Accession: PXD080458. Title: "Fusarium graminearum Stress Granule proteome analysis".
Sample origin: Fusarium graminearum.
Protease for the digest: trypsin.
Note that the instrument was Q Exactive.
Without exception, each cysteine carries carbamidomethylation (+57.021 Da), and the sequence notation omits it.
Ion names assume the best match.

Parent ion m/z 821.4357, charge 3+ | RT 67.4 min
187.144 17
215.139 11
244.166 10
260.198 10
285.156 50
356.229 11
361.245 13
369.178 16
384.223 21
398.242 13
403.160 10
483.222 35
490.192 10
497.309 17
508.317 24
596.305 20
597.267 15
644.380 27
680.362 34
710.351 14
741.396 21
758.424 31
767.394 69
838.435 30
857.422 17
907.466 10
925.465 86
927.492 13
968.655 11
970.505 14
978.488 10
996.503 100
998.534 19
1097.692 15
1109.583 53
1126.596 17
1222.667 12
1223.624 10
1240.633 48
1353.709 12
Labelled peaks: 260.198 [y2] | 361.245 [y3] | 508.317 [y4] | 680.362 [y6] | 767.394 [y7] | 838.435 [y8] | 925.465 [y9] | 996.503 [y10] | 1109.583 [y11] | 1222.667 [y12] | 285.156 [b3] | 384.223 [b4] | 497.309 [b5] | 644.380 [b6] | 758.424 [b7] | 1126.596 [b11] | 1240.633 [b12] | 1353.709 [b13] | 978.488 [y10-H2O] | 741.396 [b7-NH3] | 356.229 [a4] | 187.144 [int(TI-CO)] | 215.139 [int(TI)] | 369.178 [int(PAAE)] | 398.242 [int(GQVL)] | 483.222 [int(PAAEN)] | 596.305 [int(PAAENI)]
Best candidate: VGQVLFNPAAENILASASGDFTIK (0.99)
Modifications: none
Calculated mass: 2461.2853 Da
Precursor mass error: -0.0 ppm
Backbone bonds with an ion: 16 of 23